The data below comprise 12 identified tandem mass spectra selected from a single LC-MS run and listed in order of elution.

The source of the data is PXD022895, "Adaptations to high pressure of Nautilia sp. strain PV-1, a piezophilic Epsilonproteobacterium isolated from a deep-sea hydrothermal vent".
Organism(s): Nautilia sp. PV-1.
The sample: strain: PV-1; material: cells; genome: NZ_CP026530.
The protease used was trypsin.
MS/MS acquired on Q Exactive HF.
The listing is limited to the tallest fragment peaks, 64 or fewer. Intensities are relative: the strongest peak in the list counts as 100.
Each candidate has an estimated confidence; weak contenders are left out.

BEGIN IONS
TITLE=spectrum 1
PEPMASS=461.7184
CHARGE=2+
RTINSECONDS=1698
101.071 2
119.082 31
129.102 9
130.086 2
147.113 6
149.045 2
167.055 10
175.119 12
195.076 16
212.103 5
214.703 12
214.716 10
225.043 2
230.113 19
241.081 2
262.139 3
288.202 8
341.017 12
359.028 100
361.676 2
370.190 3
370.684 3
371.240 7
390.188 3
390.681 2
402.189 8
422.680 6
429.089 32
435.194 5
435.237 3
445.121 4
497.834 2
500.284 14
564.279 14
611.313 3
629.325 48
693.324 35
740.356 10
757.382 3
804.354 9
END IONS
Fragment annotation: 175.119 [y1 +R]; 288.202 [y2 +L]; 435.237 [y3 +M[+15.9949]]; 564.279 [y4 +E]; 693.324 [y5 +E]; 230.113 [b2 +TQ]; 371.240 [y3-CH4SO]; 500.284 [y4-CH4SO]; 629.325 [y5-CH4SO]; 757.382 [y6-CH4SO]; 804.354 [y6-NH3]; 402.189 [y6-H2O++]; 212.103 [b2-H2O]; 101.071 [imm(Q)]
Candidate peptides:
* TQEEM[+15.9949]LR - 99%
PTMs: oxidation on M5; Cleavages seen: 5 of 6; Order not fixed by the main ion series: T1-Q2

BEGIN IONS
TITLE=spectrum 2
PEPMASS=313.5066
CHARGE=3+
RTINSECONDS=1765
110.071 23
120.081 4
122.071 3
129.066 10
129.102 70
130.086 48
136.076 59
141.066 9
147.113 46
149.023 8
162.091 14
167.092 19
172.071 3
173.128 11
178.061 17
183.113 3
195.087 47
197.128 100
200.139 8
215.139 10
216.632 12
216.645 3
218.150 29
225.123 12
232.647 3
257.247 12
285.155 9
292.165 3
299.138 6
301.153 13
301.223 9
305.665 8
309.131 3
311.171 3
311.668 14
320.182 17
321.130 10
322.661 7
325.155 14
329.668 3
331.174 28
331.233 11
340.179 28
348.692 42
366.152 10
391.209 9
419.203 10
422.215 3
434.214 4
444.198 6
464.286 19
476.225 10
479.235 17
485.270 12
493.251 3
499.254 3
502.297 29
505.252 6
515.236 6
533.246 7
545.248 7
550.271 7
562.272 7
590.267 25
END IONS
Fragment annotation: 147.113 [y1 +K]; 218.150 [y2 +A]; 331.233 [y3 +L]; 502.297 [y5 +GN]; 320.182 [y6++ +H]; 348.692 [y7++ +G]; 129.102 [y1-H2O]; 130.086 [y1-NH3]; 200.139 [y2-H2O]; 485.270 [y5-NH3]; 311.668 [y6-NH3++]; 340.179 [y7-NH3++]; 225.123 [b2-H2O]; 419.203 [b4-H2O]; 476.225 [b5-H2O]; 590.267 [b6-H2O]; 215.139 [a2]; 285.155 [int. GNL]; 309.131 [int. HGN]; 366.152 [int. GHGN]; 422.215 [int. HGNL]; 110.071 [imm(H)]
Candidate peptides:
* ELGHGNLAK - 99%
PTMs: none; Cleavages seen: 6 of 8; Order not fixed by the main ion series: E1-L2, G5-N6

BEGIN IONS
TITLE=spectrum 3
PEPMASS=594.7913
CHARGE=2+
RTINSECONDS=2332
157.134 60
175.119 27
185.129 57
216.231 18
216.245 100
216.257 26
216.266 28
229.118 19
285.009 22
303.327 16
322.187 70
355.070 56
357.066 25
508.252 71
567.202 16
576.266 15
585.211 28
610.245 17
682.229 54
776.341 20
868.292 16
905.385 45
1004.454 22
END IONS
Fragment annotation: 576.266 [y5]; 776.341 [y7 +AE]; 905.385 [y8 +E]; 1004.454 [y9 +V]; 185.129 [b2 +AL]; 157.134 [a2]
Candidate peptides:
* ALVEAEGNEEK - 90%
PTMs: none; Cleavages seen: 4 of 10; Order not fixed by the main ion series: A1-L2, A5-E6, G7-K11

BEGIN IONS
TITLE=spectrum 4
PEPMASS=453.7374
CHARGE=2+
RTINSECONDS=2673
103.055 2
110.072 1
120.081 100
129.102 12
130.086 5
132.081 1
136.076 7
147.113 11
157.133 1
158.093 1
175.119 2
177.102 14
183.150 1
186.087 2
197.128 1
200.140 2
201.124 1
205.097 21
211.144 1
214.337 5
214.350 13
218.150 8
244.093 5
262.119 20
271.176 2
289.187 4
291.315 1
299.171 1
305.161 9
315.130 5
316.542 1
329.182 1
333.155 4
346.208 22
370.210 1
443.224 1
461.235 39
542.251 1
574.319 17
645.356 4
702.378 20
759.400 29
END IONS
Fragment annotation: 147.113 [y1 +K]; 218.150 [y2 +A]; 289.187 [y3 +A]; 346.208 [y4 +G]; 461.235 [y5 +D]; 574.319 [y6 +I]; 645.356 [y7 +A]; 702.378 [y8 +G]; 759.400 [y9 +G]; 205.097 [b2 +FG]; 262.119 [b3 +G]; 333.155 [b4 +A]; 129.102 [y1-H2O]; 130.086 [y1-NH3]; 200.140 [y2-H2O]; 201.124 [y2-NH3]; 271.176 [y3-H2O]; 329.182 [y4-NH3]; 443.224 [y5-H2O]; 177.102 [a2]; 305.161 [a4]; 186.087 [int. GGA]; 244.093 [int. DGA]; 299.171 [int. GGAI]; 315.130 [int. DGAA]; 120.081 [imm(F)]
Candidate peptides:
* FGGAIDGAAK - 99%
PTMs: none; Cleavages seen: 9 of 9; Order not fixed by the main ion series: none

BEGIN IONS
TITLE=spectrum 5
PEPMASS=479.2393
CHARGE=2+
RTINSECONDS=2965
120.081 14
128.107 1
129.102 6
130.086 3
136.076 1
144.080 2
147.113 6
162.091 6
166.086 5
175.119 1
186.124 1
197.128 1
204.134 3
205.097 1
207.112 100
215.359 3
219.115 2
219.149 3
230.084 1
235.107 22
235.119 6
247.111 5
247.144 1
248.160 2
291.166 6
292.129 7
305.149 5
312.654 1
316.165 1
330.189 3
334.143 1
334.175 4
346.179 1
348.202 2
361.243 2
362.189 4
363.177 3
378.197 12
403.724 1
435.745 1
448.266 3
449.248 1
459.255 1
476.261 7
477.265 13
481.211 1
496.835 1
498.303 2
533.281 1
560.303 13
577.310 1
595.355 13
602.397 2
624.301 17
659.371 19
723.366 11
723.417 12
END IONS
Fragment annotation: 147.113 [y1 +K]; 204.134 [y2 +G]; 291.166 [y3 +S]; 378.197 [y4 +S]; 477.265 [y5 +V]; 624.301 [y6 +M[+15.9949]]; 312.654 [y6++]; 723.366 [y7 +V]; 362.189 [y7++]; 235.107 [b2 +SF]; 334.175 [b3 +V]; 481.211 [b4 +M[+15.9949]]; 129.102 [y1-H2O]; 130.086 [y1-NH3]; 186.124 [y2-H2O]; 459.255 [y5-H2O]; 560.303 [y6-CH4SO]; 659.371 [y7-CH4SO]; 330.189 [y7-CH4SO++]; 316.165 [b3-H2O]; 207.112 [a2]; 219.115 [int. VM[+15.9949]-CO]; 219.149 [int. FV-CO]; 247.111 [int. VM[+15.9949]]; 247.144 [int. FV]; 334.143 [int. M[+15.9949]VS]; 346.179 [int. VM[+15.9949]V]; 120.081 [imm(F)]
Candidate peptides:
* SFVM[+15.9949]VSSGK - 99%
PTMs: oxidation on M4; Cleavages seen: 7 of 8; Order not fixed by the main ion series: S1-F2
Probably mixed in: SFGAPHITK, charge 2, m/z 479.26; its peaks: 248.160 [y2]; 292.129 [b3]; 361.243 [y3]; 498.303 [y4]; 595.355 [y5]; 723.417 [y7]

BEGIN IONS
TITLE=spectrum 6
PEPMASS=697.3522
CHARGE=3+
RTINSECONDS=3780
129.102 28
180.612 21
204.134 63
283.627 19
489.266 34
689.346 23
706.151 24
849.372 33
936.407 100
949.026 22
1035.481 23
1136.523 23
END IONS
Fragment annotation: 204.134 [y2 +GK]; 489.266 [y5 +GEV]; 689.346 [y7 +AE]; 849.372 [y8 +C[+57.0215]]; 936.407 [y9 +S]; 1035.481 [y10 +V]; 1136.523 [y11 +T]; 129.102 [y1-H2O]
Candidate peptides:
* ILKNEQEVTVSC[+57.0215]AEGEVGK - 90%
PTMs: carbamidomethylation on C12; Cleavages seen: 7 of 18; Order not fixed by the main ion series: I1-V8, A13-E14, G15-V17, G18-K19

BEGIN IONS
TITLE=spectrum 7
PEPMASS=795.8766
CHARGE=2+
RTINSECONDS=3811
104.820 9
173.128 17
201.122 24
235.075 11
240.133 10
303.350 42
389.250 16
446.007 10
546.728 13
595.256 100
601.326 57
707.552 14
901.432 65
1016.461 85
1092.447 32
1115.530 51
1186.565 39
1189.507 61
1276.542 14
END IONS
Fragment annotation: 389.250 [y3 +TIR]; 601.326 [y5 +PD]; 901.432 [y8 +GNE]; 1016.461 [y9 +D]; 1115.530 [y10 +V]; 1186.565 [y11 +A]; 240.133 [b3-H2O]; 173.128 [int. LS-CO]; 201.122 [int. LS]; 235.075 [int. SM[+15.9949]]
Candidate peptides:
* GLSM[+15.9949]AVDGNEPDTIR - 90%
PTMs: oxidation on M4; Cleavages seen: 6 of 14; Order not fixed by the main ion series: G1-M4, G8-E10, P11-D12, T13-R15

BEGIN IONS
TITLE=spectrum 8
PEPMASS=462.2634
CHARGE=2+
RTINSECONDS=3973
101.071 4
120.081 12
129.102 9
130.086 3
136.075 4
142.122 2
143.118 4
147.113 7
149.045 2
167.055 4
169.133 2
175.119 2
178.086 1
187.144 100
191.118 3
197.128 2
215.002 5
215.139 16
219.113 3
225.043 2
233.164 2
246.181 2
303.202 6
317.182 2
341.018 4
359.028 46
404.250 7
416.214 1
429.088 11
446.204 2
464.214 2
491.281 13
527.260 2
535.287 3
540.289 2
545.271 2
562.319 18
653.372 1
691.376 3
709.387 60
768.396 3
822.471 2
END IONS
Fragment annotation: 147.113 [y1 +K]; 246.181 [y2 +V]; 303.202 [y3 +G]; 404.250 [y4 +T]; 491.281 [y5 +S]; 562.319 [y6 +A]; 709.387 [y7 +F]; 822.471 [y8 +L]; 215.139 [b2 +TL]; 129.102 [y1-H2O]; 130.086 [y1-NH3]; 691.376 [y7-H2O]; 197.128 [b2-H2O]; 187.144 [a2]; 191.118 [int. FA-CO]; 219.113 [int. FA]; 120.081 [imm(F)]
Candidate peptides:
* TLFASTGVK - 99%
PTMs: none; Cleavages seen: 8 of 8; Order not fixed by the main ion series: none

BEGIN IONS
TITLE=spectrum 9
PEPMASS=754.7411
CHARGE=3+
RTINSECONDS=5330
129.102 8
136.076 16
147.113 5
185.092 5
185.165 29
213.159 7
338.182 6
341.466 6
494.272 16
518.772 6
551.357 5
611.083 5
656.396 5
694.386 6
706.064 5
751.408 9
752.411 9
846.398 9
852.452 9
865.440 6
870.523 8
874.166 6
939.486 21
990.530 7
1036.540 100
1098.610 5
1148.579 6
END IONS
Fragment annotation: 338.182 [y2 +YR]; 494.272 [y4 +GV]; 694.386 [y6 +TV]; 751.408 [y7 +G]; 852.452 [y8 +T]; 939.486 [y9 +S]; 1036.540 [y10 +P]; 518.772 [y10++]; 213.159 [b2 +VL]; 656.396 [b6]; 870.523 [b8 +TI]; 1098.610 [b10 +NN]; 551.357 [b5-H2O]; 185.165 [a2]; 185.092 [int. PS]; 136.076 [imm(Y)]
Candidate peptides:
* VLDKLSTINNQPSTGTVGVYR - 99%
PTMs: none; Cleavages seen: 11 of 20; Order not fixed by the main ion series: V1-L2, D3-S6, T7-I8, T16-V17, G18-V19, Y20-R21

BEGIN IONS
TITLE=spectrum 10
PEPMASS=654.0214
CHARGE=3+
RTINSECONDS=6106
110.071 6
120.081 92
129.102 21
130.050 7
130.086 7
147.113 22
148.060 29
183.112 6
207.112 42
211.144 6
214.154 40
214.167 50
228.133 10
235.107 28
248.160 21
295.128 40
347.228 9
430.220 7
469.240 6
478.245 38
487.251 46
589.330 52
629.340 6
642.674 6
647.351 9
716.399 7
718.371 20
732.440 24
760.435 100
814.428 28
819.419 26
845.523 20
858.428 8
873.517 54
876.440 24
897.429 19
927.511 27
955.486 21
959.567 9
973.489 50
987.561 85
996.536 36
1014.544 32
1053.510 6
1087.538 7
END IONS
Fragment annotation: 147.113 [y1 +K]; 248.160 [y2 +T]; 347.228 [y3 +V]; 589.330 [y7]; 718.371 [y8 +E]; 819.419 [y9 +T]; 876.440 [y10 +G]; 973.489 [y11 +P]; 487.251 [y11++]; 1087.538 [y12 +N]; 647.351 [b5]; 760.435 [b6 +L]; 873.517 [b7 +I]; 987.561 [b8 +N]; 129.102 [y1-H2O]; 130.086 [y1-NH3]; 858.428 [y10-H2O]; 955.486 [y11-H2O]; 478.245 [y11-H2O++]; 629.340 [b5-H2O]; 732.440 [a6]; 845.523 [a7]; 959.567 [a8]; 228.133 [int. IN]; 120.081 [imm(F)]
Candidate peptides:
* IREFTLINPGTEGGGAVTK - 99%
PTMs: none; Cleavages seen: 11 of 18; Order not fixed by the main ion series: I1-T5, G13-A16

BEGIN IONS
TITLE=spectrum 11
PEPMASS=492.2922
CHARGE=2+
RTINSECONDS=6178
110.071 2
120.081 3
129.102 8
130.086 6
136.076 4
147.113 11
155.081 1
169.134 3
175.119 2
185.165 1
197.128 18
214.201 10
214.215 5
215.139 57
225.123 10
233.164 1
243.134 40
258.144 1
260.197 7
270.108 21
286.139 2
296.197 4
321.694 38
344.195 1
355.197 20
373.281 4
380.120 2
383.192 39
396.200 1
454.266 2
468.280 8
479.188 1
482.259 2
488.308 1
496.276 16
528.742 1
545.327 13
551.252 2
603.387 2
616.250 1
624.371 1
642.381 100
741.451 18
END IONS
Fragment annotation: 147.113 [y1 +K]; 260.197 [y2 +I]; 373.281 [y3 +I]; 488.308 [y4 +D]; 545.327 [y5 +G]; 642.381 [y6 +P]; 321.694 [y6++]; 741.451 [y7 +V]; 243.134 [b2 +EL]; 496.276 [b5 +VPG]; 129.102 [y1-H2O]; 130.086 [y1-NH3]; 624.371 [y6-H2O]; 225.123 [b2-H2O]; 215.139 [a2]; 468.280 [a5]; 155.081 [int. PG]; 169.134 [int. VP-CO]; 197.128 [int. VP]; 270.108 [int. PGD]; 286.139 [int. GDI]; 383.192 [int. PGDI]
Candidate peptides:
* ELVPGDIIK - 99%
PTMs: none; Cleavages seen: 7 of 8; Order not fixed by the main ion series: E1-L2

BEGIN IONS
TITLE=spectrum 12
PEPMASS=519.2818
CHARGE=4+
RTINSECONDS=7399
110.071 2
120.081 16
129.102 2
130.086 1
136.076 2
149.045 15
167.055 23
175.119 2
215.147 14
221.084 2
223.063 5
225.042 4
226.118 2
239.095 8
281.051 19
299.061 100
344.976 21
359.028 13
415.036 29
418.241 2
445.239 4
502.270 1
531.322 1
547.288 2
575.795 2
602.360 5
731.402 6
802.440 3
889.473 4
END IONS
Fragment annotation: 175.119 [y1 +R]; 418.241 [y3 +KD]; 531.322 [y4 +L]; 602.360 [y5 +A]; 731.402 [y6 +E]; 802.440 [y7 +A]; 889.473 [y8 +S]; 445.239 [y8++]; 547.288 [y10++ +GF]; 575.795 [y11++ +G]; 110.071 [imm(H)]; 120.081 [imm(F)]
Candidate peptides:
* IGAIHSVVFGGFSAEALKDR - 90%
PTMs: none; Cleavages seen: 9 of 19; Order not fixed by the main ion series: I1-F9, G11-F12, K18-D19